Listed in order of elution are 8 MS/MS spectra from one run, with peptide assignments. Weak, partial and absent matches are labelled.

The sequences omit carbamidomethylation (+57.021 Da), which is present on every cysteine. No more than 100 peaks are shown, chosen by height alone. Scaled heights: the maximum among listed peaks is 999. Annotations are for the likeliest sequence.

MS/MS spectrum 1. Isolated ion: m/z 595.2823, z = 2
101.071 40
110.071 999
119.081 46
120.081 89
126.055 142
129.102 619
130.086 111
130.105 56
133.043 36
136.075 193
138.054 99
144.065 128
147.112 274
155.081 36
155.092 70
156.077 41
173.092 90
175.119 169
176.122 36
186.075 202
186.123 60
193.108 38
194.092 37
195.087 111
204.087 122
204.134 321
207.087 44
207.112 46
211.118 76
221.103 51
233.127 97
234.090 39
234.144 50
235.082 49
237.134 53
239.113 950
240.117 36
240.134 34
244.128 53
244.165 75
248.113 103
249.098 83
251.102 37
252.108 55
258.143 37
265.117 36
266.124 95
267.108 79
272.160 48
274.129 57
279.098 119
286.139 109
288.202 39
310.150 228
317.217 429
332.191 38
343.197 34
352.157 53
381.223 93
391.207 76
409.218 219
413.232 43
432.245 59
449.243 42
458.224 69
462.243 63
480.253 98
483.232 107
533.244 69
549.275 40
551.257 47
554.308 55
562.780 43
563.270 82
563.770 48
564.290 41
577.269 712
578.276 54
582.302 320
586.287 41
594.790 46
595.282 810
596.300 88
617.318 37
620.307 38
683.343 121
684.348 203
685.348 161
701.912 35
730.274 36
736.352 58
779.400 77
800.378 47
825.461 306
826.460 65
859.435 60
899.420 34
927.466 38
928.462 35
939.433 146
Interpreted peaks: none
Likeliest peptide: no confident match
Precursor neutral mass: 1188.550 Da

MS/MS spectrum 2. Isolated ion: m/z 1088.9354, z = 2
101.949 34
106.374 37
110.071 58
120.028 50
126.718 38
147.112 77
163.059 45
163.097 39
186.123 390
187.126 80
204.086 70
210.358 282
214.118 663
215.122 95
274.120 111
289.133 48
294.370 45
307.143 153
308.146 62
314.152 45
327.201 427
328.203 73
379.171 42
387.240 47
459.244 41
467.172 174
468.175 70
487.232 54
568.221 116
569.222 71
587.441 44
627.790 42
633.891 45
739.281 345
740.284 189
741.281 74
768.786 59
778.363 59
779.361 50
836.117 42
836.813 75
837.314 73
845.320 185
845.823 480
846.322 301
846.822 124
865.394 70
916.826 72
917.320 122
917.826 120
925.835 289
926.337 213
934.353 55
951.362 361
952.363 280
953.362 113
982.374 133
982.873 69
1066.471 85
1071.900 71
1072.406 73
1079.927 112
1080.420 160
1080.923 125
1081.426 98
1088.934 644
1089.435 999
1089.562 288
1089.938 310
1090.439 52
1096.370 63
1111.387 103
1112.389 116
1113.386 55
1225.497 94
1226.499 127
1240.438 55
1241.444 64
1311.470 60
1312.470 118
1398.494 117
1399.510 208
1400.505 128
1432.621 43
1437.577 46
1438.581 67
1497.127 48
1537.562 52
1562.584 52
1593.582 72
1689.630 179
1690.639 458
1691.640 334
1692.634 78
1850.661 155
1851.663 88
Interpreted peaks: none
Likeliest peptide: no peptide assigned
Precursor neutral mass: 2175.856 Da

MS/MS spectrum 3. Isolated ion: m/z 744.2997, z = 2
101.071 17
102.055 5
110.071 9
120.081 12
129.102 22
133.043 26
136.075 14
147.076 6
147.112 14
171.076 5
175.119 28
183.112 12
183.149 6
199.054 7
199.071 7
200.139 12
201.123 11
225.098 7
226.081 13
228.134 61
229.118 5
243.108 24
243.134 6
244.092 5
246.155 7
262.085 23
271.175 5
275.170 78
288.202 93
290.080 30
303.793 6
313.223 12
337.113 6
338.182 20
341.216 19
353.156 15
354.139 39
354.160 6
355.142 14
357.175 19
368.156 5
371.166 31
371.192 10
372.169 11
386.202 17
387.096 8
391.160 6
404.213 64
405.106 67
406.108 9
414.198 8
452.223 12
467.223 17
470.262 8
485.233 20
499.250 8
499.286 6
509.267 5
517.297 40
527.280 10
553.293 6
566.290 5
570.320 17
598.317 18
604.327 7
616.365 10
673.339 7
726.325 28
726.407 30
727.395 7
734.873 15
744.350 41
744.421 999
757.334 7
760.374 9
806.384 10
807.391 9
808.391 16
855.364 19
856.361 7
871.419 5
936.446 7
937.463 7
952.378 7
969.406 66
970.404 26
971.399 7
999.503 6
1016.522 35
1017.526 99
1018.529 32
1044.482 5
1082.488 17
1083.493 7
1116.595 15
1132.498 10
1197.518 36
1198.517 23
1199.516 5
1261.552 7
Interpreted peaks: 175.119 y1+, 338.182 y2+, 467.223 y3+, 566.290 y4+, 726.325 y5+, 855.364 y6+, 290.080 b2+, 405.106 b3+, 952.378 y7-H2O+, 387.096 b3-H2O+, 133.043 a1+, 262.085 a2+, 102.055 E immonium, 136.075 Y immonium, 406.108 b3+ iso1, 856.361 y6+ iso1
Likeliest peptide: CEDIDECVEYR
Probability correct: 90%
Other possibilities: n/a
Elemental formula: C59H90N16O25S2; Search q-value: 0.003; Precursor neutral mass: 1486.585 Da

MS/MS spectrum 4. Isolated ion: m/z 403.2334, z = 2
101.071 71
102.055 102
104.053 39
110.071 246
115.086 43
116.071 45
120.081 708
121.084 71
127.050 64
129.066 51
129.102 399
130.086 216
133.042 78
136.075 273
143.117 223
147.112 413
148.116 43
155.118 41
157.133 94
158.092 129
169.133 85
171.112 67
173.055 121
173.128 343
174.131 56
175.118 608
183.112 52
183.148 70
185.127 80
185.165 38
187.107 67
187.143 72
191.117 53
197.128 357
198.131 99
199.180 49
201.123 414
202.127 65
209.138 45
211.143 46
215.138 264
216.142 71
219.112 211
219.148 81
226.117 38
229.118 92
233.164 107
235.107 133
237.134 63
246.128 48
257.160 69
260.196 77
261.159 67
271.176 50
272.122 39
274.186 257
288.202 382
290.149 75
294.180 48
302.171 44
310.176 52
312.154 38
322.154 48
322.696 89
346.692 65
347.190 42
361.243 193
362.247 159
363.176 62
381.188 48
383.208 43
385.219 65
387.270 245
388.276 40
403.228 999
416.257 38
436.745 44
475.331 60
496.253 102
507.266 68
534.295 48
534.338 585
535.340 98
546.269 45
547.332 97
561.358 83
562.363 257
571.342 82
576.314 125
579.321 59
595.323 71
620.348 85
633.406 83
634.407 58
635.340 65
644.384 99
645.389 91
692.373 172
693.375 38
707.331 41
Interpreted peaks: 175.118 y1+, 274.186 y2+, 387.270 y3+, 534.338 y4+, 633.406 y5+, 173.055 b2+, 272.122 b3+, 158.092 y1-NH3+, 257.160 y2-NH3+, 403.228 precursor++, 120.081 F immonium, 121.084 F immonium iso1, 388.276 y3+ iso1, 535.340 y4+ iso1, 634.407 y5+ iso1
Likeliest peptide: GDVFLVR
Probability correct: 85%
Other possibilities: n/a
Elemental formula: C37H60N10O10; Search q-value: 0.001; Precursor neutral mass: 804.452 Da

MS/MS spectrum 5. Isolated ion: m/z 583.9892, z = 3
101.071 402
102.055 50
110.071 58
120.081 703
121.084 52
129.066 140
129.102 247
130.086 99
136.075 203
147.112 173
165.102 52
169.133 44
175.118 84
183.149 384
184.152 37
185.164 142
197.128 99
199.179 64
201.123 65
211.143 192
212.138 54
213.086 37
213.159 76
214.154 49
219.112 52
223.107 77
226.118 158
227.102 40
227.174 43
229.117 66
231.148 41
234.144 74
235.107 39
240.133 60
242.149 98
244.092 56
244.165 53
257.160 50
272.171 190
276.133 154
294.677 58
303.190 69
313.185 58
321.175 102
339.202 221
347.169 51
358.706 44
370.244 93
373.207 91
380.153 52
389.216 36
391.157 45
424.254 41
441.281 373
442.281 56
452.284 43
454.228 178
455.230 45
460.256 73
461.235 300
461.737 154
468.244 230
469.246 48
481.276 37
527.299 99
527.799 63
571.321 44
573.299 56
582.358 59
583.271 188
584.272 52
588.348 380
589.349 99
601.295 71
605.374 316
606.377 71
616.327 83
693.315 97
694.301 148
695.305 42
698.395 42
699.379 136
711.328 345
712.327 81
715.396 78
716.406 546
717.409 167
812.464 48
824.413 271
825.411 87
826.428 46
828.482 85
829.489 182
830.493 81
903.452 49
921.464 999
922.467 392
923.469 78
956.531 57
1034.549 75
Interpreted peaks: 175.118 y1+, 716.406 y6+, 358.706 y6++, 829.489 y7+, 921.464 b9+, 461.235 b9++, 1034.549 b10+, 698.395 y6-H2O+, 699.379 y6-NH3+, 812.464 y7-NH3+, 211.143 b2-NH3+, 903.452 b9-H2O+, 373.207 int ATSI, 120.081 F immonium, 121.084 F immonium iso1, 461.737 b9++ iso1, 717.409 y6+ iso1, 830.493 y7+ iso1, 922.467 b9+ iso1, 923.469 b9+ iso2
Likeliest peptide: VKAFTDATSIFPLPSR
Probability correct: 35%
Other possibilities: n/a
Precursor neutral mass: 1748.946 Da

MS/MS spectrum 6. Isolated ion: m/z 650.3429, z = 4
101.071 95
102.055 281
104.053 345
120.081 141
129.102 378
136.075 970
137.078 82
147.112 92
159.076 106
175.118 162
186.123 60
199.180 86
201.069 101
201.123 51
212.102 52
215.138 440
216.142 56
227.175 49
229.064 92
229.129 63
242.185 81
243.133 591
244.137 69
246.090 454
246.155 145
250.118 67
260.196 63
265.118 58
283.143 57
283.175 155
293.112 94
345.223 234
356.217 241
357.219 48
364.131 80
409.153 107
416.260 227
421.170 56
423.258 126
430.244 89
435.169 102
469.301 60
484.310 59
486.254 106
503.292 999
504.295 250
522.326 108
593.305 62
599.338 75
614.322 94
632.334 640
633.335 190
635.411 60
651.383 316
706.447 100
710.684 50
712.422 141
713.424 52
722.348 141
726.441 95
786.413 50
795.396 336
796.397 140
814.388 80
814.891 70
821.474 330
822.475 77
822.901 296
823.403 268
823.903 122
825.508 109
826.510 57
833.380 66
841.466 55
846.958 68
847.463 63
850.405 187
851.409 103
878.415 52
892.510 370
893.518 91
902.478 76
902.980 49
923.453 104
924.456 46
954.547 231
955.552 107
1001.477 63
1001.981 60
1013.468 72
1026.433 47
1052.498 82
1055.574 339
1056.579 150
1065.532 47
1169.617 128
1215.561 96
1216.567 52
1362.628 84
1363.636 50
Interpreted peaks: none
Likeliest peptide: unidentified
Precursor neutral mass: 2597.342 Da
Some peaks fit a peptide that may have been co-isolated: MNYADAIVYLK/2 at m/z 650.83, with 147.112 y1+, 246.090 b2+, 260.196 y2+, 409.153 b3+, 423.258 y3+, 522.326 y4+, 635.411 y5+, 706.447 y6+, 821.474 y7+, 892.510 y8+, 1055.574 y9+, 1169.617 y10+

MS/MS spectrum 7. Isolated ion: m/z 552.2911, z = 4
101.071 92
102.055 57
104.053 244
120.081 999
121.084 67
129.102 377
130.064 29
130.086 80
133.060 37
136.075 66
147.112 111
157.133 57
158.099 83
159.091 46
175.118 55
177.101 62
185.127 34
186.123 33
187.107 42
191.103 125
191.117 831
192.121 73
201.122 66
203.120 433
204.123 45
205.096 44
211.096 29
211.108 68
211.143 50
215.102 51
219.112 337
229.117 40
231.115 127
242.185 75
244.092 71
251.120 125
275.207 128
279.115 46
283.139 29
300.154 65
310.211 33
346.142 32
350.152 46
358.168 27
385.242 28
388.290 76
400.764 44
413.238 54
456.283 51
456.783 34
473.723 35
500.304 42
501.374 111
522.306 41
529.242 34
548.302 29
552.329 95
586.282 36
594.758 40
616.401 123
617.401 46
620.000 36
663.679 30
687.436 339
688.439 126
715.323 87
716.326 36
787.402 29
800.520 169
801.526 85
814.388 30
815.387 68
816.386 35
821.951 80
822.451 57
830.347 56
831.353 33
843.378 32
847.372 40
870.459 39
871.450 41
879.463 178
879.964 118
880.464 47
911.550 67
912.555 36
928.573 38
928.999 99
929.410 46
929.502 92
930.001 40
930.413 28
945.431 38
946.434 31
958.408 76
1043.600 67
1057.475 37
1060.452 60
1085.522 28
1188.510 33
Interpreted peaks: none
Likeliest peptide: not identified
Precursor neutral mass: 2205.135 Da

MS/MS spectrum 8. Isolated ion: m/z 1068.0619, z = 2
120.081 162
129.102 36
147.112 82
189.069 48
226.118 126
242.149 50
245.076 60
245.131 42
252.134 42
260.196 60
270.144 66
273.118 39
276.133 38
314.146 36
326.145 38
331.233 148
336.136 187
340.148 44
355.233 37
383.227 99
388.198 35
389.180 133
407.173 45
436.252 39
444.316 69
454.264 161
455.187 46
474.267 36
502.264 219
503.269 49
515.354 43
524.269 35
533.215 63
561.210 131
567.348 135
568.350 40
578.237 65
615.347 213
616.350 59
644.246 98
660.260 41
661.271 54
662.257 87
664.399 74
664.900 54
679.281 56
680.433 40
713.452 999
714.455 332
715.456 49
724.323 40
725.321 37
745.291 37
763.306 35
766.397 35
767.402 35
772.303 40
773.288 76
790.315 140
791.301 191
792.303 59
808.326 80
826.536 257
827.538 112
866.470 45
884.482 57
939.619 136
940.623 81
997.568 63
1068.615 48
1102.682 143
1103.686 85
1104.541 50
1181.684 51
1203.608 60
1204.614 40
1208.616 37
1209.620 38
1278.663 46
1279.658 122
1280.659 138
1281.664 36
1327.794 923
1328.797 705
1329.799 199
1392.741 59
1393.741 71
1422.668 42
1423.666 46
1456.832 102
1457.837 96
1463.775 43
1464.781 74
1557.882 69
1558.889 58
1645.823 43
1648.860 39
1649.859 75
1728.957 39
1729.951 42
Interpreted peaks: 147.112 y1+, 260.196 y2+, 331.233 y3+, 444.316 y4+, 515.354 y5+, 713.452 y7+, 826.536 y8+, 939.619 y9+, 1102.682 y10+, 1327.794 y12+, 664.399 y12++, 1456.832 y13+, 1557.882 y14+, 1728.957 y16+, 189.069 b2+, 336.136 b3+, 407.173 b4+, 578.237 b6+, 679.281 b7+, 808.326 b8+, 1422.668 b13+, 129.102 y1-H2O+, 561.210 b6-NH3+, 661.271 b7-H2O+, 662.257 b7-NH3+, 790.315 b8-H2O+, 791.301 b8-NH3+, 226.118 int PQ, 252.134 int PTA-H2O, 270.144 int PTA, 273.118 int GNT, 276.133 int GFA, 383.227 int IPTA, 389.180 int PQY, 454.264 int PTAIA, 502.264 int PQYI, 567.348 int PTAIAI, 615.347 int PQYII, 120.081 F immonium, 503.269 int PQYI iso1, 568.350 int PTAIAI iso1, 616.350 int PQYII iso1, 664.900 y12++ iso1, 714.455 y7+ iso1, 715.456 y7+ iso2, 792.303 b8-NH3+ iso1, 827.538 y8+ iso1, 940.623 y9+ iso1, 1103.686 y10+ iso1, 1328.797 y12+ iso1, 1329.799 y12+ iso2, 1423.666 b13+ iso1, 1457.837 y13+ iso1, 1558.889 y14+ iso1, 1729.951 y16+ iso1
Likeliest peptide: MGFAGNTEPQYIIPTAIAIK
Probability correct: 99%
Other possibilities: n/a
Elemental formula: C98H155N23O28S; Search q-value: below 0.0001; Precursor neutral mass: 2134.109 Da

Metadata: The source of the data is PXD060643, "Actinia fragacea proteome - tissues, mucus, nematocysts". Species sampled: Actinia fragacea. Proteome survey of the sea anemone Actinia fragacea, comparing the venomous nematocyst extract with four tissues (acrorhagi, tentacles, mesenteric filaments, column) and mucus secretion. Nematocysts were isolated from pooled tentacles of specimen batches, and tissues and mucus were dissected from three specimens, to catalogue toxins, antimicrobial peptides and other bioactive proteins. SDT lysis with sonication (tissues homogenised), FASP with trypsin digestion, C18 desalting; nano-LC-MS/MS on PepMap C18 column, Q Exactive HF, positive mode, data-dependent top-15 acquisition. Experimental condition: material: nematocysts; extract: SDT buffer protein extract, trypsin digest. The proteins had been digested by trypsin. Measurements were performed with Q Exactive HF as the instrument.